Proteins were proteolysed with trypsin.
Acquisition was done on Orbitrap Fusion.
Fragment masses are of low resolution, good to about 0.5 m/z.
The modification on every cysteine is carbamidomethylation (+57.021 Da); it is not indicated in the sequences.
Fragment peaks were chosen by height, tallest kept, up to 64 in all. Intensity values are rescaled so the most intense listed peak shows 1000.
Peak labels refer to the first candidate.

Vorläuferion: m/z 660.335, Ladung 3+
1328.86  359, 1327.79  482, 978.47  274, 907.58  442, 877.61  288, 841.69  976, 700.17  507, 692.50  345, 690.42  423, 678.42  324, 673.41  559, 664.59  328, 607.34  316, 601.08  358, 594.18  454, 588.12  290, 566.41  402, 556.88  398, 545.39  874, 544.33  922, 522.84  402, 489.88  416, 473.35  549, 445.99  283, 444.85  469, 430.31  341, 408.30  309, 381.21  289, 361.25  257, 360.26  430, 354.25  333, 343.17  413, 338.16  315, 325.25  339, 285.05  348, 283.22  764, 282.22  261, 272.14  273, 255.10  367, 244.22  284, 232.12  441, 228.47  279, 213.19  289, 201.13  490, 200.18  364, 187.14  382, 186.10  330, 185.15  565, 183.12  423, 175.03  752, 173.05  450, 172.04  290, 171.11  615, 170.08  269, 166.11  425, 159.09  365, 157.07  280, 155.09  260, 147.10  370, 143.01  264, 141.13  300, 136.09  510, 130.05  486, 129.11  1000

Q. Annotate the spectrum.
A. 175.03 -> y1; 700.17 -> y13++; 1327.79 -> y12; 594.18 -> y17+++; 907.58 -> y8; 690.42 -> y6; 522.84 -> y9++; 566.41 -> y10++; 200.18 -> b2; 1328.86 -> y12 isotope; 354.25 -> b4; 664.59 -> y12++; 588.12 -> y17-H2O+++; 157.07 -> y1-H2O

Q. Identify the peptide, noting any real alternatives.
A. AQPGQVAPVSHGCPSALFR
Match confidence: firm, 99%

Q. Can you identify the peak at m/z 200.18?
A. m/z: 200.18 | Ion: b2 | Description: the first 2 residues (AQ), charge 1+

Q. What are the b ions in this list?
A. b2 and b4.

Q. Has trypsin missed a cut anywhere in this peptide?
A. None present.